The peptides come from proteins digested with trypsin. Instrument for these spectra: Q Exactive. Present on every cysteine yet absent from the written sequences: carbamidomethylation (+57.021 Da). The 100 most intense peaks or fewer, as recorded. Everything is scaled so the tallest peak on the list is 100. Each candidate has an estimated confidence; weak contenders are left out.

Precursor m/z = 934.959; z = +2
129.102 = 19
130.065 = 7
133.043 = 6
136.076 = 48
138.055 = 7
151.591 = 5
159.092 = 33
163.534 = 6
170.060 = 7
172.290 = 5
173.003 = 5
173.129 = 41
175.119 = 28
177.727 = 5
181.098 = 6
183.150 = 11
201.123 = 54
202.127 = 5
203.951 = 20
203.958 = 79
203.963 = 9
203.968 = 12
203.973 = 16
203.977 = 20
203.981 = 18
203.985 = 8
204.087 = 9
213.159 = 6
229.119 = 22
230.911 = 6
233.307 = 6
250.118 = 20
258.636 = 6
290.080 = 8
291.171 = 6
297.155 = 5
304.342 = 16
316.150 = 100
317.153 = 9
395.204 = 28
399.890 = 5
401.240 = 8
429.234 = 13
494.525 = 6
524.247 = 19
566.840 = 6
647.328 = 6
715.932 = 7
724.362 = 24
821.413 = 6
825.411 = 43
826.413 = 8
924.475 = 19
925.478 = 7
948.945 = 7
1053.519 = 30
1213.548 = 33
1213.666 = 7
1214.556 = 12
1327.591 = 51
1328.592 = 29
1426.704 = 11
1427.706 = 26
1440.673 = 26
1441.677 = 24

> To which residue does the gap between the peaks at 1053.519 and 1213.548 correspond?
Subtraction gives 160.029, which matches the residue mass of cysteine (C) with carbamidomethylation (160.031).

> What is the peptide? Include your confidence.
SLDLLNCEVTSIEGYR - almost certain, 99%

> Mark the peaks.
imm(C(cam)) 133.04, imm(Y) 136.08, a2 173.13, y1 175.12, b2 201.12, b2 isotope 202.13, internal LD 229.12, internal CE 290.08, b3 316.15, b3 isotope 317.15, y3 395.20, a4 401.24, b4 429.23, y4 524.25, y6 724.36, y7 825.41, y7 isotope 826.41, y8 924.48, y8 isotope 925.48, y9 1053.52, y10 1213.55, y10 isotope 1214.56, y11 1327.59, y11 isotope 1328.59, y12 1440.67, y12 isotope 1441.68

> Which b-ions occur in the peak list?
b2, b3 and b4.

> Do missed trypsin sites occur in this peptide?
The peptide contains none.

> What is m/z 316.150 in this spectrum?
The peak at m/z 316.150 is b3: the first 3 residues (SLD), charge 1+.